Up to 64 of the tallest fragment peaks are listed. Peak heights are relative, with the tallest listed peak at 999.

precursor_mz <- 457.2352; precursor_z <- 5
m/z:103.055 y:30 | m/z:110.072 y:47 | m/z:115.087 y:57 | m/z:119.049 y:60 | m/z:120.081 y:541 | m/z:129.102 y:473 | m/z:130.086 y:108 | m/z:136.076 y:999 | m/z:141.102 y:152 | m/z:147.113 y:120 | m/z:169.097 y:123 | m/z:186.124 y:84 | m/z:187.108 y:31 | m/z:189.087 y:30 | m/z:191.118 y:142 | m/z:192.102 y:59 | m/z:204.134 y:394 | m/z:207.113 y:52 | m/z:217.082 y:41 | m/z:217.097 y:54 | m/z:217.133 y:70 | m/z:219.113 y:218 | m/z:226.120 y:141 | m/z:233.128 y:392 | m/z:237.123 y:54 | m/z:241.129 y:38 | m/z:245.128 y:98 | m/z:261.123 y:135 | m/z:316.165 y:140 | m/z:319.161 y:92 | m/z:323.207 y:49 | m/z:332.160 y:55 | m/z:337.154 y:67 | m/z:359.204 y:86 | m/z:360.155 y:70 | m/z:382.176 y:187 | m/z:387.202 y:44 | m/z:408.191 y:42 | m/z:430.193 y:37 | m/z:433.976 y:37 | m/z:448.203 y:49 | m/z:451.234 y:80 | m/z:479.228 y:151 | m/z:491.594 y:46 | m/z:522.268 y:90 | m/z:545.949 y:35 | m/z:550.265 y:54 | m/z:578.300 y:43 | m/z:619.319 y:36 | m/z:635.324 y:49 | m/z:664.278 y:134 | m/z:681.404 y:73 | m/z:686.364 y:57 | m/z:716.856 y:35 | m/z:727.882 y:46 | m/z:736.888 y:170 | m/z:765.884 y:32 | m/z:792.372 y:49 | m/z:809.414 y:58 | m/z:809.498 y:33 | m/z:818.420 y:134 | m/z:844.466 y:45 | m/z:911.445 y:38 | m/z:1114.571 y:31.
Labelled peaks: 147.113 y1+ +K, 204.134 y2+ +G, 319.161 y3+ +D, 448.203 y4+ +E, 664.278 y6+ +SE, 792.372 y7+ +K, 1114.571 y10+ +PPK, 686.364 y12++ +TR, 736.888 y13++ +T, 491.594 y13+++, 818.420 y14++ +Y, 545.949 y14+++, 578.300 y15+++ +P, 219.113 b2+ +FA, 382.176 b3+ +Y, 479.228 b4+ +P, 550.265 b5+ +A, 129.102 y1-H2O+, 130.086 y1-NH3+, 186.124 y2-H2O+, 187.108 y2-NH3+, 430.193 y4-H2O+, 727.882 y13-H2O++, 809.414 y14-H2O++, 191.118 a2+, 451.234 a4+, 522.268 a5+, 141.102 internal PA-CO, 169.097 internal PA, 189.087 internal SE-CO, 217.082 internal SE, 233.128 internal YP-CO, 261.123 internal YP, 323.207 internal PPK, 332.160 internal AYP, 359.204 internal TTR, 619.319 internal PYTTR, 120.081 imm. F, 136.076 imm. Y
ID: FAYPAPYTTRPPKKSEEDGK (very strong, 99%)
Formula: C104H156N26O32
Error: +0.8 ppm
Matched intensity: 80%
Bonds covered: 14 of 19
Observed mass: 2281.140 Da

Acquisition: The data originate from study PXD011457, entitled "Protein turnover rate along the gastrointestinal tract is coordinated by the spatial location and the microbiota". Species: Mus musculus. Experimental condition: fraction: SAX fraction pH 11. Proteins were subjected to digestion with trypsin. These are HCD spectra.